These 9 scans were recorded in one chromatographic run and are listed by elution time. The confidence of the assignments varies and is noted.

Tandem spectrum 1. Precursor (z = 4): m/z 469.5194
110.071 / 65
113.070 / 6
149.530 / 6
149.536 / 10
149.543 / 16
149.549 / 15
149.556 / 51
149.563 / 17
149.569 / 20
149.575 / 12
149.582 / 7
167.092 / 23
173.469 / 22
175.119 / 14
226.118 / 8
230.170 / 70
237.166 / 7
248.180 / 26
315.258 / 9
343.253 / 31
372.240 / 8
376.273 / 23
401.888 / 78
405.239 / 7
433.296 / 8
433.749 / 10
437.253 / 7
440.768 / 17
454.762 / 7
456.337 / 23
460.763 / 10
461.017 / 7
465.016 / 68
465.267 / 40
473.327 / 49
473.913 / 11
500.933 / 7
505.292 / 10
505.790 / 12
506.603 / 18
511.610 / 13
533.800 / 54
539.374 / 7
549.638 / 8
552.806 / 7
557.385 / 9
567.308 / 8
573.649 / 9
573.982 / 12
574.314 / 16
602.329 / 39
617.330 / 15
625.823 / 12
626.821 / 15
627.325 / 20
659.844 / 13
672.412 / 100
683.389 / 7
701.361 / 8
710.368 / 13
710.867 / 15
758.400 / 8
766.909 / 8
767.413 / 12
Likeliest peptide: [TMT6plex]-IITDH[Carbamidomethyl]EHNRPK[TMT6plex] (tentative, 50%); [TMT6plex]-IITDHE[Carbamidomethyl]HNRPK[TMT6plex] (speculative, 20%); [TMT6plex]-IITDHEH[Carbamidomethyl]NRPK[TMT6plex] (speculative, 5%)
The fragments leave the site open.
Neutral mass: 1874.048 Da
Peak identities (first sequence): 672.412 b4, 401.888 y7(3+), 230.170 intact tag, 465.016 parent-18(4+), 110.071 immonium H, 473.327 y2, 465.267 parent-17(4+), 602.329 y7(2+), 343.253 b1, 376.273 y1, 456.337 b2, 440.768 y5(2+), 710.867 y9(2+) M+1, 710.368 y9(2+), 659.844 y8(2+), 511.610 y10(3+), 767.413 y10(2+) M+1, 505.790 y6(2+) M+1, 473.913 y9(3+), 505.292 y6(2+), 433.749 b5(2+), 557.385 b3, 315.258 a1, 766.909 y10(2+), 701.361 y9-18(2+), 758.400 y10-17(2+), 372.240 y4(2+), 539.374 b3-18, 237.166 y2(2+)

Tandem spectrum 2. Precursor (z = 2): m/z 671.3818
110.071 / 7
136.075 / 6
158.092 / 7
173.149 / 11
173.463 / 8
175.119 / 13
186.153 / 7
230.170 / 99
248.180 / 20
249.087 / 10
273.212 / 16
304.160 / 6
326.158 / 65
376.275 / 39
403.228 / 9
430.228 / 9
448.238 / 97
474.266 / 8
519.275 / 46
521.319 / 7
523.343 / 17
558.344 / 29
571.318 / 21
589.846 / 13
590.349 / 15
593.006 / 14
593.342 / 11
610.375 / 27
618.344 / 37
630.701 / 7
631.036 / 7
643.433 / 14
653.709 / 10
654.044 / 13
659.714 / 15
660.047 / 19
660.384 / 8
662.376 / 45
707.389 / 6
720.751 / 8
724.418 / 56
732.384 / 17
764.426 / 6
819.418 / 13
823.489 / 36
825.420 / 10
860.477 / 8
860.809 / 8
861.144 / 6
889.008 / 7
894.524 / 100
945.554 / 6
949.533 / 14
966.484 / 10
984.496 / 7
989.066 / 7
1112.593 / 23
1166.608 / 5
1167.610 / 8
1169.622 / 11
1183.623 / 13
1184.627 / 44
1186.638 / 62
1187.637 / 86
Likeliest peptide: [TMT6plex]-W[Dioxidation]AVNSFK[TMT6plex] (good, 90%)
Calculated mass: 1340.7494 Da; Error: -0.3 ppm; Bonds covered: 6 of 6; Protein's organism: Chaetomium thermophilum; Neutral mass: 1340.749 Da
Peak identities: 894.524 y6, 230.170 intact tag, 448.238 b1, 724.418 y4, 519.275 b2, 662.376 parent-18(2+), 376.275 y1, 618.344 b3, 823.489 y5, 610.375 y3, 523.343 y2, 732.384 b4, 590.349 a3, 819.418 b5, 966.484 b6, 707.389 y4-17

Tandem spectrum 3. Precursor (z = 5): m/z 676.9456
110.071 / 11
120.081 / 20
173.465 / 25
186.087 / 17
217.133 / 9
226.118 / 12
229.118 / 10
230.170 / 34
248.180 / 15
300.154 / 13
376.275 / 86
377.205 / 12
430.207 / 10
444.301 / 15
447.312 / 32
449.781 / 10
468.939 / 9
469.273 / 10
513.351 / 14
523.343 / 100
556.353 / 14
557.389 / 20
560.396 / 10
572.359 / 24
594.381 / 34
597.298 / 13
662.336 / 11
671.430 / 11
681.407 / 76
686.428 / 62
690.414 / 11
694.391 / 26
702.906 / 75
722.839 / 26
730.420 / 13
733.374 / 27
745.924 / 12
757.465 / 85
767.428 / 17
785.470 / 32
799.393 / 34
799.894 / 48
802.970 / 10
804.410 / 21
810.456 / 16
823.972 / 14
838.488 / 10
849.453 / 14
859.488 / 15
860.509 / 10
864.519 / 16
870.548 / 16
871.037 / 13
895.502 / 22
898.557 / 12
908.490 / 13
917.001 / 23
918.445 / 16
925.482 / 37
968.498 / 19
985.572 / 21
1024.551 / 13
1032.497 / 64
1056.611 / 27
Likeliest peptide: [TMT6plex]-M[Oxidation]PSTAAGGNPFGGAPAGASAAALGQVDESAFK[TMT6plex] as its M+1 isotope (good, 90%)
Calculated mass: 3378.6920 Da; Bonds covered: 12 of 31; Protein's organism: Chaetomium thermophilum; Neutral mass: 3379.692 Da (M+1 peak)
Peak identities: 523.343 y2, 376.275 y1, 681.407 y4, 1032.497 b9, 925.482 y6, 230.170 intact tag, 594.381 y3, 733.374 b5, 804.410 b6, 120.081 immonium F, 968.498 b9-64, 186.087 internal-AGG, 810.456 y5, 1024.551 y7, 226.118 internal-GAP, 377.205 b1, 662.336 b4, 430.207 internal-PFGGA

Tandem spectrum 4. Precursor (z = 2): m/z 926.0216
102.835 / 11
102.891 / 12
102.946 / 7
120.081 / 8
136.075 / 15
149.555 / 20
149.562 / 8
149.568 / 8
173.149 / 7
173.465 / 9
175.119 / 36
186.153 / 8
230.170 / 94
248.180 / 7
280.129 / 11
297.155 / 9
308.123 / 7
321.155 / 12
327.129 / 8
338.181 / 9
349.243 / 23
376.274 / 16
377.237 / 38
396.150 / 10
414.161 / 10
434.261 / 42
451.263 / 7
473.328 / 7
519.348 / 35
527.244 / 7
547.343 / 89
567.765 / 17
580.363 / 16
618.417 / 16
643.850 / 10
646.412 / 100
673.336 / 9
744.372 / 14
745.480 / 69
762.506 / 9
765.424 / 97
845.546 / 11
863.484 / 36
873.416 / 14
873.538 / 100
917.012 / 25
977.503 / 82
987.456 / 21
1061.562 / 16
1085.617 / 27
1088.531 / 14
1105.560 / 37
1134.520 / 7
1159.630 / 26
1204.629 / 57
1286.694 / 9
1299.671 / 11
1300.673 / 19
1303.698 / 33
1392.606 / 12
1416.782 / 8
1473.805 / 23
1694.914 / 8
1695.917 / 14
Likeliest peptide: [TMT6plex]-FGLVVQPDNSIIYR as its M+1 isotope (firm, 99%)
Calculated mass: 1849.0301 Da; Bonds covered: 11 of 13; Protein's organism: Chaetomium thermophilum; Neutral mass: 1850.029 Da (M+1 peak)
Peak identities: 873.538 b6, 646.412 b4, 765.424 y6, 230.170 intact tag, 547.343 b3, 977.503 y8, 745.480 b5, 1204.629 y10, 434.261 b2, 377.237 b1, 1105.560 y9, 175.119 y1, 519.348 a3, 1303.698 y11, 1085.617 b8, 917.012 parent-17(2+), 1473.805 y13, 349.243 a1, 618.417 a4, 136.075 immonium Y, 1088.531 y9-17, 321.155 y2-17, 845.546 a6, 414.161 internal-PDNS, 1286.694 b10, 338.181 y2, 120.081 immonium F, 1416.782 y12, 327.129 internal-PDN, 451.263 y3, 527.244 internal-PDNSI

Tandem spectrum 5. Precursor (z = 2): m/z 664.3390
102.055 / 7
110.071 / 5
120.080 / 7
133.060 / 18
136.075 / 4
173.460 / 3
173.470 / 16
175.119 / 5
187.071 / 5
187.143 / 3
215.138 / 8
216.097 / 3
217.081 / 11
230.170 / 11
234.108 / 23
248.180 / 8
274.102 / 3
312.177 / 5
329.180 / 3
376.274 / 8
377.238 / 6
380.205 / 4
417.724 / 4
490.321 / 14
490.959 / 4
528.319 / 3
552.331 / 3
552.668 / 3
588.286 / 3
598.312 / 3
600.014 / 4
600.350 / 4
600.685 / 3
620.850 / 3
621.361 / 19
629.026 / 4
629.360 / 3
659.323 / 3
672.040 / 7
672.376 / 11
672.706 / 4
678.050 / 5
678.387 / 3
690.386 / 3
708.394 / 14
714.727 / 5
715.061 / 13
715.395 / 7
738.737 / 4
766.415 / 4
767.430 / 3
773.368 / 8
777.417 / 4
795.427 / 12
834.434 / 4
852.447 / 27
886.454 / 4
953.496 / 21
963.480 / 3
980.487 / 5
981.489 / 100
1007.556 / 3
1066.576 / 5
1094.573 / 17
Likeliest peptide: [TMT6plex]-FLMSSGELTN (firm, 99%)
Calculated mass: 1326.6692 Da; Error: -4.4 ppm; Bonds covered: 9 of 9; Protein's organism: Chaetomium thermophilum; Neutral mass: 1326.663 Da
Peak identities: 981.489 b7, 852.447 b6, 234.108 y2, 953.496 a7, 621.361 b3, 133.060 y1, 1094.573 b8, 708.394 b4, 490.321 b2, 795.427 b5, 217.081 y2-17, 230.170 intact tag, 215.138 internal-LT, 102.055 immonium E, 120.080 immonium F, 377.238 b1, 1066.576 a8, 187.071 internal-GE, 834.434 b6-18, 777.417 b5-18, 187.143 internal-LT-28, 767.430 a5, 216.097 y2-18, 963.480 b7-18, 274.102 internal-SGE, 329.180 y3-18, 690.386 b4-18

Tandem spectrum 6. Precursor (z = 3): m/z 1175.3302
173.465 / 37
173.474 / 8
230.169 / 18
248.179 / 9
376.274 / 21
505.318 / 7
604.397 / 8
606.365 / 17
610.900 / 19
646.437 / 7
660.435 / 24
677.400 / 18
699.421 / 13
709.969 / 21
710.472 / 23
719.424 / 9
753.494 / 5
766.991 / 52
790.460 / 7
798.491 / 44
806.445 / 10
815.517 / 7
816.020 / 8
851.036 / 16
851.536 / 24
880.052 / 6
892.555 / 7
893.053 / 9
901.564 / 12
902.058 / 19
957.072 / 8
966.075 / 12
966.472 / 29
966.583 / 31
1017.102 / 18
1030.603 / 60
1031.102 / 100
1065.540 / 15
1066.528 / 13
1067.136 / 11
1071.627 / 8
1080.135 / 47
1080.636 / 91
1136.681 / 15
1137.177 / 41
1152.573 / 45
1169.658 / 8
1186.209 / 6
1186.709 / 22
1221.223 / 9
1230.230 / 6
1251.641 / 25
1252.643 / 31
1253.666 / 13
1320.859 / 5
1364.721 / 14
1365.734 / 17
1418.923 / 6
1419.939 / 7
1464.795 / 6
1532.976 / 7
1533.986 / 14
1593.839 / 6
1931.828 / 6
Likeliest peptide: [TMT6plex]-K[TMT6plex]K[TMT6plex]FEVVNPATEEVIVSVC[Carbamidomethyl]EATEK[TMT6plex] as its M+1 isotope (fair, 80%)
Neutral mass: 3522.969 Da (M+1 peak)
Peak identities: 1031.102 b12(2+) M+1, 1080.636 b13(2+) M+1, 1030.603 b12(2+), 766.991 b7(2+), 1080.135 b13(2+), 1152.573 y8, 1137.177 b14(2+) M+1, 966.583 b11(2+) M+1, 1252.643 y9 M+1, 966.472 y6, 1251.641 y9, 660.435 b5(2+), 851.536 b9(2+) M+1, 710.472 b6(2+) M+1, 1186.709 b15(2+) M+1, 709.969 b6(2+), 376.274 y1, 610.900 b4(2+), 902.058 b10(2+) M+1, 230.169 intact tag, 677.400 y4, 1365.734 y10 M+1, 606.365 y3, 851.036 b9(2+), 1136.681 b14(2+), 1065.540 y7, 1364.721 y10, 1533.986 b7 M+1, 901.564 b10(2+), 966.075 b11(2+), 806.445 y5, 893.053 b10-17(2+), 1221.223 b16-17(2+), 816.020 b8(2+) M+1, 1071.627 b13-17(2+), 957.072 b11-18(2+), 1532.976 b7, 892.555 b10-18(2+), 815.517 b8(2+), 505.318 y2, 1419.939 b6 M+1, 1186.209 b15(2+), 1418.923 b6

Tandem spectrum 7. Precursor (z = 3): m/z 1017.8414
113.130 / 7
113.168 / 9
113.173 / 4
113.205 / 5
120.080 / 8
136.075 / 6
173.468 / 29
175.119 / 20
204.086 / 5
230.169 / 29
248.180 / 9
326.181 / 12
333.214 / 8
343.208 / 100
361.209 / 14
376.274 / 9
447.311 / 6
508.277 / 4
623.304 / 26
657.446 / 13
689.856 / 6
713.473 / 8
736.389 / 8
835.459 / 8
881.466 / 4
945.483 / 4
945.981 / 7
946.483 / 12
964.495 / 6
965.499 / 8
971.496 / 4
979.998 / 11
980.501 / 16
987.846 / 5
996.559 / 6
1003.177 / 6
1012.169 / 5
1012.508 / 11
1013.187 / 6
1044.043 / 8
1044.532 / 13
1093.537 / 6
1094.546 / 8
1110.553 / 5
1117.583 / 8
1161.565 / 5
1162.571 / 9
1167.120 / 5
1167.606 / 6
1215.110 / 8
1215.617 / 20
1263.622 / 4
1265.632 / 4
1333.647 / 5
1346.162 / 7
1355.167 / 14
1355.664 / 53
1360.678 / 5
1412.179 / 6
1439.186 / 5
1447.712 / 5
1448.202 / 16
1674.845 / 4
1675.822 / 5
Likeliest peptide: [TMT6plex]-MFDLVEEQRPN[Deamidated]SLTPVFVTC[Carbamidomethyl]DPAR (tentative, 50%); [TMT6plex]-MFDLVEEQ[Deamidated]RPNSLTPVFVTC[Carbamidomethyl]DPAR (speculative, 25%)
The fragments leave the site open.
Neutral mass: 3050.502 Da
Peak identities (first sequence): 343.208 y3, 230.169 intact tag, 623.304 b3, 1215.617 y21(2+) M+1, 175.119 y1, 980.501 y17(2+) M+1, 361.209 b1, 1355.167 b21(2+), 1044.532 y18(2+), 326.181 y3-17, 946.483 b6-18, 979.998 y17(2+), 1012.508 parent-17(3+) M+1, 1044.043 b16(2+), 333.214 a1, 835.459 b5, 1215.110 y21(2+), 1094.546 b7 M+1, 736.389 b4, 120.080 immonium F, 1117.583 b17(2+), 1346.162 y23(2+), 945.981 b14(2+), 1093.537 b7, 964.495 b6, 1439.186 b23(2+), 1161.565 y10, 1012.169 parent-17(3+), 1360.678 b9-17, 1167.120 b18(2+), 508.277 b2, 971.496 y17-17(2+), 1674.845 y15, 1263.622 y22-18(2+)

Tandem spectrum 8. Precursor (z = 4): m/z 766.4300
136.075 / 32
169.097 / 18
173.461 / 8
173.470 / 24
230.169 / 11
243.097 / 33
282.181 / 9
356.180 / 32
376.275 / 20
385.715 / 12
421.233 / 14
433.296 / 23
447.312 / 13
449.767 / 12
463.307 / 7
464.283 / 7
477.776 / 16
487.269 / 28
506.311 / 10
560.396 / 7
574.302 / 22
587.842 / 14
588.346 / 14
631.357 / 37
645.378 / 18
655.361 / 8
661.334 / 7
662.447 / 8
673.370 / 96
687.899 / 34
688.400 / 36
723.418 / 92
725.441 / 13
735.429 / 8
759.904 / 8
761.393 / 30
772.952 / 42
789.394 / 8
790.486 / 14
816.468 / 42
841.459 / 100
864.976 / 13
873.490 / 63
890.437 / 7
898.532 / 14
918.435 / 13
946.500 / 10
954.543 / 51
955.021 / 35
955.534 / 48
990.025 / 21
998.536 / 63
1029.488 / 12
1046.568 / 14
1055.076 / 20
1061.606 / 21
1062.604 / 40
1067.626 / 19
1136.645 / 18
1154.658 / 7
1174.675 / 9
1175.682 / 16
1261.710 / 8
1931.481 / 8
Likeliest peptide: [TMT6plex]-AAN[Deamidated]SVPAILSYNSVALSYLPRPDGK[TMT6plex] (good, 95%)
Calculated mass: 3061.6854 Da; Error: +1.8 ppm; Bonds covered: 19 of 24; Protein's organism: Chaetomium thermophilum; Neutral mass: 3061.691 Da
Peak identities: 841.459 b7, 673.370 b5, 723.418 y11(2+), 873.490 y14(2+), 998.536 y16(2+), 954.543 b8, 772.952 y12(2+), 816.468 y13(2+), 631.357 y9(2+), 688.400 y10(2+) M+1, 955.021 y15(2+), 687.899 y10(2+), 136.075 immonium Y, 487.269 b3, 433.296 y2, 574.302 b4, 990.025 y16-17(2+), 1055.076 y17(2+), 376.275 y1, 1067.626 b9, 169.097 internal-PA, 1136.645 b10-18, 645.378 y4, 898.532 y6, 588.346 y8(2+) M+1, 587.842 y8(2+), 1046.568 y17-17(2+), 864.976 y14-17(2+), 449.767 y6(2+), 230.169 intact tag, 946.500 y15-17(2+), 506.311 y7(2+), 282.181 internal-PAI, 1174.675 y8, 1261.710 y9, 655.361 b5-18, 1154.658 b10

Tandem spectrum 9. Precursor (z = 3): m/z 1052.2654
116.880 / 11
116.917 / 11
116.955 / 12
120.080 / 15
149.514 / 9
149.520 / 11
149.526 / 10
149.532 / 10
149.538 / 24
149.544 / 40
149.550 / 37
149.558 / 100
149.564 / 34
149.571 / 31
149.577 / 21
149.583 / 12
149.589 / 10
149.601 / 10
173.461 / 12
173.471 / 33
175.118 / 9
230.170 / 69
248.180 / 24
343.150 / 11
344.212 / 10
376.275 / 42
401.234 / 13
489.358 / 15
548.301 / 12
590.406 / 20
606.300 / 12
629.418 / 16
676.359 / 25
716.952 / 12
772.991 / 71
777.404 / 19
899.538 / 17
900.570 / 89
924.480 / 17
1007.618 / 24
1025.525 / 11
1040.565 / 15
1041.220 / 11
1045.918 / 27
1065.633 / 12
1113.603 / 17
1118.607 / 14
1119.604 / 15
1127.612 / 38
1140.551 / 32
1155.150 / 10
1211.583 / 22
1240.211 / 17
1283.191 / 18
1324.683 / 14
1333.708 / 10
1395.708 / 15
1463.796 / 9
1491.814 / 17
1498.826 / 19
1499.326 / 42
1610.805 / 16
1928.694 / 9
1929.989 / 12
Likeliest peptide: [TMT6plex]-NGFQTFTDALAVDLSSK[TMT6plex]PNVTIK[TMT6plex] as its M+1 isotope (firm, 99%)
Calculated mass: 3152.7690 Da; Bonds covered: 17 of 22; Protein's organism: Chaetomium thermophilum; Neutral mass: 3153.774 Da (M+1 peak)
Peak identities: 900.570 y6, 772.991 y10(2+), 230.170 intact tag, 376.275 y1, 1127.612 b17(2+), 1140.551 b8, 1045.918 parent-18(3+), 676.359 b4, 1007.618 y15(2+), 1211.583 b9, 590.406 y3, 777.404 b5, 924.480 b6, 629.418 y7(2+), 120.080 immonium F, 489.358 y2, 1395.708 b11, 1118.607 b17-18(2+), 1324.683 b10, 401.234 b2, 548.301 b3, 1025.525 b7, 344.212 b1

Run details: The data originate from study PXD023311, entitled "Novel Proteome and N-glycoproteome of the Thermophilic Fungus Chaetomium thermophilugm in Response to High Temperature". The sample is from Thermochaetoides thermophila. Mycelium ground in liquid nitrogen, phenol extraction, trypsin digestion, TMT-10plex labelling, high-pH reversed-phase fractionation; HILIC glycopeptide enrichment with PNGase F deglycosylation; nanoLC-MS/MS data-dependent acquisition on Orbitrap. Experimental condition: strain: CGMCC 3.17990; material: mycelium; medium: CCM medium; time: 3 days growth; temperature: 30, 50 and 55 °C mixed in one TMT set; fraction: 4. The protease used was trypsin. Fragmentation: HCD; instrument: Q Exactive Plus.